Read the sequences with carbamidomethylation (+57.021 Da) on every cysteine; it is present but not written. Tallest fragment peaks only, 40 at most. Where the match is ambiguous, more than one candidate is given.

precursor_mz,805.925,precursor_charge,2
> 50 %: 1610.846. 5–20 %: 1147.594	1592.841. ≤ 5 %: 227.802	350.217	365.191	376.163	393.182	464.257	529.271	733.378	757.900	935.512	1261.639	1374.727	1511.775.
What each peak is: y8 (935.512), y10 (1147.594), y11 (1261.639), y12 (1374.727), y13 (1511.775), b3 (350.217), b4 (464.257), prec (1610.846)
Best candidate: VHINPN[Deamidated]SLFDVQVK
Assignment confidence: 85%
PTMs: deamidation on N6; Formula: C73H115N19O22; Explained intensity: 88%; Cleavages seen: 5 of 13; Species: Oryctolagus cuniculus

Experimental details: The biological source of the sample is Homo sapiens. Enzyme: trypsin. The instrument in this experiment was timsTOF Pro; ions were fragmented by CID.